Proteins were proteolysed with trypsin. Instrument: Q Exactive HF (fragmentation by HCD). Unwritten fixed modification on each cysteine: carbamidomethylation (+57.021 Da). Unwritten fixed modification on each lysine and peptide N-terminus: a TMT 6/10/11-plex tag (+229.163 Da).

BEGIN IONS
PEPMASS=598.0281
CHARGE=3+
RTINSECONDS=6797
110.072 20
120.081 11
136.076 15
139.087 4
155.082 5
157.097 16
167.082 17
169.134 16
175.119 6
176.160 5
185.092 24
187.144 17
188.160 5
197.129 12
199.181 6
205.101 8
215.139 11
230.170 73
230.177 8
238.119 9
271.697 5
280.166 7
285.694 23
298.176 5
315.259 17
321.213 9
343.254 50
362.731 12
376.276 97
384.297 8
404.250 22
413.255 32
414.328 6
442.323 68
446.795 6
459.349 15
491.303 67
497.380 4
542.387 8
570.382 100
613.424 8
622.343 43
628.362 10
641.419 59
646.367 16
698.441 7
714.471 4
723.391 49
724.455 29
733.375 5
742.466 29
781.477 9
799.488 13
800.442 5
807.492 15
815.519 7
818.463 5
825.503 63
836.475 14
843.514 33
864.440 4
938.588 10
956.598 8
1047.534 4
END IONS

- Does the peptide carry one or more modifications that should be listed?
  Modifications to report: none.

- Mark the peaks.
  y1 +K = 376.276 | y2 +D = 491.303 | y3 +M = 622.343 | y4 +T = 723.391 | y5 +L = 836.475 | b1 +I = 343.254 | b2 +V = 442.323 | b3 +Q = 570.382 | b4 +A = 641.419 | b5 +T = 742.466 | b6 +T = 843.514 | b7 +L = 956.598 | y5-H2O = 818.463 | b5-H2O = 724.455 | b6-H2O = 825.503 | b7-H2O = 938.588 | a1 = 315.259 | a2 = 414.328 | a3 = 542.387 | a4 = 613.424 | a5 = 714.471 | a6 = 815.519 | internal TL-CO = 187.144 | internal TL-H2O = 197.129 | internal TL = 215.139 | whole tag = 230.170

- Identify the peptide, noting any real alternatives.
  IVQATTLLTMDK
Assignment confidence: secure, 99%

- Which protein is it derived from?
  Afadin (AFDN, P55196), residues 846 to 857.

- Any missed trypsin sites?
  Zero missed sites.

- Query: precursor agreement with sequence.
  Computed m/z 598.0267, giving +2.4 ppm error.

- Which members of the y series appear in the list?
  y1, y2, y3, y4 and y5.